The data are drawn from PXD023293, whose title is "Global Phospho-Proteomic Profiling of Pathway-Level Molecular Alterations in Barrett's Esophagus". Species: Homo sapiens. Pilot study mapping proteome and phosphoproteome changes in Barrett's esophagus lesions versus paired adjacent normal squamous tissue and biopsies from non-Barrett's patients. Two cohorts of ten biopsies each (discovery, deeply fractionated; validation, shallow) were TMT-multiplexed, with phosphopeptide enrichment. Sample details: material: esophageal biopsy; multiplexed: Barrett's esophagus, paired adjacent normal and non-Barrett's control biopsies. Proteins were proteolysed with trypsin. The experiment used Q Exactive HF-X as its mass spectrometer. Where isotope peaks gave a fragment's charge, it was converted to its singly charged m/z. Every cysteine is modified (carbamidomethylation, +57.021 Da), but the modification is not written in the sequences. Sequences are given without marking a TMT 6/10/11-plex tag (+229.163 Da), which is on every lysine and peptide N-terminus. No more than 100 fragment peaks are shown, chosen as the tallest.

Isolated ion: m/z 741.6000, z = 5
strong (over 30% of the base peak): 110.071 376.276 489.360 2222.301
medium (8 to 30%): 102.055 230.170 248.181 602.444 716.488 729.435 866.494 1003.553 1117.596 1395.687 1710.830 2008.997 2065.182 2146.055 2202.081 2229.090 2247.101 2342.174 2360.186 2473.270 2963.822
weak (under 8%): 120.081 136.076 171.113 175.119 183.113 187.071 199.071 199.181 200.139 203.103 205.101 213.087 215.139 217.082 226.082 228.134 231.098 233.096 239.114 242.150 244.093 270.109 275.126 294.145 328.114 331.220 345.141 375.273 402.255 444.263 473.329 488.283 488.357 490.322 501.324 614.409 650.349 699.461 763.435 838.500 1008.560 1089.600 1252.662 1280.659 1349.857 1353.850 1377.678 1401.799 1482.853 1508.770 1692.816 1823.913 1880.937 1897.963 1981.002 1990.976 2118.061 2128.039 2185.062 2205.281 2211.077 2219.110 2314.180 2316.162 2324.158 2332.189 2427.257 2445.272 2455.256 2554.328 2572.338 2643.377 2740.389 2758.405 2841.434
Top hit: TAVIDHHNYDISDLGQHTLIVADTENLLK
Estimated probability: 99%
Mods: only the fixed ones
Elemental formula: C158[13C]8H265N41[15N]2O52
Theoretical neutral mass: 3702.9623 Da
Intensity explained: 75%
Backbone bonds with an ion: 26 of 28
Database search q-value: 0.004
Source protein: Dolichyl-diphosphooligosaccharide--protein glycosyltransferase 48 kDa subunit (DDOST, P39656)
Taxon: Homo sapiens
Residues the ladder does not order: S12-D13, T24-E25
Matched peaks:
m/z 102.055: Imm-E
m/z 110.071: Imm-H
m/z 136.076: Imm-Y
m/z 171.113: internal AV
m/z 187.071: internal AD
m/z 199.071: internal DT-H2O
m/z 200.139: internal NL-CO
m/z 203.103: internal TE-CO
m/z 213.087: internal TE-H2O
m/z 215.139: internal TL
m/z 217.082: internal DT
m/z 226.082: internal EN-H2O
m/z 228.134: internal NL
m/z 230.170: tag ion
m/z 231.098: internal TE
m/z 239.114: internal HT
m/z 244.093: internal EN
m/z 275.126: internal HH
m/z 331.220: b1
m/z 345.141: internal TEN
m/z 376.276: y1
m/z 402.255: b2
m/z 473.329: a3
m/z 489.360: y2
m/z 501.324: b3
m/z 602.444: y3
m/z 614.409: b4
m/z 699.461: y4-NH3
m/z 716.488: y4
m/z 729.435: b5
m/z 838.500: a6
m/z 866.494: b6
m/z 1003.553: b7
m/z 1089.600: y18-H2O^2
m/z 1117.596: b8
m/z 1252.662: a9
m/z 1280.659: b9
m/z 1377.678: b10-H2O
m/z 1395.687: b10
m/z 1508.770: b11
m/z 1692.816: b13-H2O
m/z 1710.830: b13
m/z 1823.913: b14
m/z 1880.937: b15
m/z 1981.002: a16
m/z 1990.976: b16-H2O
m/z 2008.997: b16
m/z 2118.061: a17
m/z 2128.039: b17-H2O
m/z 2146.055: b17
m/z 2219.110: a18
m/z 2229.090: b18-H2O
m/z 2247.101: b18
m/z 2332.189: a19
m/z 2342.174: b19-H2O
m/z 2360.186: b19
m/z 2445.272: a20
m/z 2455.256: b20-H2O
m/z 2473.270: b20
m/z 2554.328: b21-H2O
m/z 2572.338: b21
m/z 2643.377: b22
m/z 2740.389: b23-H2O
m/z 2758.405: b23
m/z 2841.434: b24-H2O